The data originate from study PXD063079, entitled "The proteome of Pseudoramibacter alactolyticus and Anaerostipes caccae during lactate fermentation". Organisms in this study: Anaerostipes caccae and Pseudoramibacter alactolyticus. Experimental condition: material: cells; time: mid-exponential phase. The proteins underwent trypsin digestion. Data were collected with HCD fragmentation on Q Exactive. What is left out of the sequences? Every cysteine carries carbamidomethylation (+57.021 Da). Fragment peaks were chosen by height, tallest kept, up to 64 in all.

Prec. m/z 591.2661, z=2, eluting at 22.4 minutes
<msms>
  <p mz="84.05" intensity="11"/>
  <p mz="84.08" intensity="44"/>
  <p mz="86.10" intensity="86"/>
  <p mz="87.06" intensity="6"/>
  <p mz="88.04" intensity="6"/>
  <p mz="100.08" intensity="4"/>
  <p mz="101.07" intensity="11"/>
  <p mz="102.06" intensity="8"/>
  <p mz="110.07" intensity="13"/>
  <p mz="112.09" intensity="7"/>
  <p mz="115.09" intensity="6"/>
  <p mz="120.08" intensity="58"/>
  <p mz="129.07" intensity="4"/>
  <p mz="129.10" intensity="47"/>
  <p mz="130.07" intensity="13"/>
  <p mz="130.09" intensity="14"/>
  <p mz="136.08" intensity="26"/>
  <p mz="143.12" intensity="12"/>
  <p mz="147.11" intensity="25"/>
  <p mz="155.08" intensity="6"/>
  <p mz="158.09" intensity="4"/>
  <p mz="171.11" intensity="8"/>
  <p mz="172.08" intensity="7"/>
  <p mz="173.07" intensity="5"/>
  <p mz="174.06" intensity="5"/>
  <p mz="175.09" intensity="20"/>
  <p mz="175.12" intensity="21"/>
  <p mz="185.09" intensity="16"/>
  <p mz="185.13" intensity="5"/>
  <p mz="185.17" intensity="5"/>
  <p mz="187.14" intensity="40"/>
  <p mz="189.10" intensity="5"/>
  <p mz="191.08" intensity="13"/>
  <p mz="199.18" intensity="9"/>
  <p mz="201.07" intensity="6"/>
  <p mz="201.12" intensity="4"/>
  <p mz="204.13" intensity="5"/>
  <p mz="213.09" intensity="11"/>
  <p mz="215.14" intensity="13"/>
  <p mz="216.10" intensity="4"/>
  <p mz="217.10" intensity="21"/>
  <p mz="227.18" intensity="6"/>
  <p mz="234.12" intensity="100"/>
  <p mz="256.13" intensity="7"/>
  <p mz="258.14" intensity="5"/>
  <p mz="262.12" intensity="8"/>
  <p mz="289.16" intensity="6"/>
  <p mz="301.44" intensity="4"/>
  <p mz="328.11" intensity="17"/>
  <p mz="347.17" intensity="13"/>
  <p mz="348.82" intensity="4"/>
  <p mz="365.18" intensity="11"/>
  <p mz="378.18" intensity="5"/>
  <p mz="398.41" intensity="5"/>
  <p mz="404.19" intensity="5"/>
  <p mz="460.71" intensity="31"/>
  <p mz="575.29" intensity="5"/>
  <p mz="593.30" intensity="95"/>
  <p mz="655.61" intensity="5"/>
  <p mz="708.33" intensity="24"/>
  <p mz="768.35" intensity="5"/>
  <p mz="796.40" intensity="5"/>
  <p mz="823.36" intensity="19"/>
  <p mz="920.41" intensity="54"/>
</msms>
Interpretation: NFPDDPTYGR
Assignment confidence: almost certain, 99%
Mods: none
Elemental formula: C52H72N14O18
Share of listed intensity explained: 48%
Bonds covered: 5 of 9
Taxon: Anaerostipes caccae
Precursor neutral mass: 1180.518 Da
Peak assignments: 175.12 y1, 593.30 y5, 708.33 y6, 823.36 y7, 920.41 y8, 460.71 y8^2+, 262.12 b2, 158.09 y1-NH3, 378.18 y3-NH3, 575.29 y5-H2O, 87.06 a1, 234.12 a2, 185.09 internal PD-CO, 213.09 internal PD, 328.11 internal PDD, 88.04 imm(D), 112.09 imm(R-NH3), 120.08 imm(F), 136.08 imm(Y)